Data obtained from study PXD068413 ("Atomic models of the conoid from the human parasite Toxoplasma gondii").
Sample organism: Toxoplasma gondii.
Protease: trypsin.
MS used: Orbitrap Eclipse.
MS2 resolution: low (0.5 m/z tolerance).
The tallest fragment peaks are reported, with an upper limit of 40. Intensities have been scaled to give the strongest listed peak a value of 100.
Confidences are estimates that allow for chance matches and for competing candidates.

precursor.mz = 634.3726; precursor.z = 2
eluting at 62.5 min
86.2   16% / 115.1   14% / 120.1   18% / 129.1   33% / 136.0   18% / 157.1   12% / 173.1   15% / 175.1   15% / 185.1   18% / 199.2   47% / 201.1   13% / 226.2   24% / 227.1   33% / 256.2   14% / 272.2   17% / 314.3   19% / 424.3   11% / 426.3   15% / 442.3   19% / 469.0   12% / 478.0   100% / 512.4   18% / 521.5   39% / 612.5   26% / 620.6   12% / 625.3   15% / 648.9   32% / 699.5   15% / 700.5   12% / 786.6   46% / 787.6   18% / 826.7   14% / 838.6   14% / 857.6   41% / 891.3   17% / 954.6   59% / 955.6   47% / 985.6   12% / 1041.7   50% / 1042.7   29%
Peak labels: y1 175.1, y2 272.2, y4 442.3, y6 612.5, y7 699.5, y8 786.6, y9 857.6, y10 954.6, y10²⁺ 478.0, y11 1041.7, y11²⁺ 521.5, b2 227.1, b3 314.3, y1-H2O 157.1, y4-H2O 424.3, y10-H2O²⁺ 469.0, y11-H2O²⁺ 512.4, a2 199.2, p-H2O²⁺ 625.3, y8+i 787.6, y11+i 1042.7
Match: LLSPASSGLGLPR (99%)
Calculated mass: 1266.7296 Da
Share of listed intensity explained: 64%
Backbone bonds with an ion: 9 of 12
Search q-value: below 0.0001
Source protein: Na+/H+ exchanger NHE1 (TGME49_259200, S8F167)
Location: 992-1004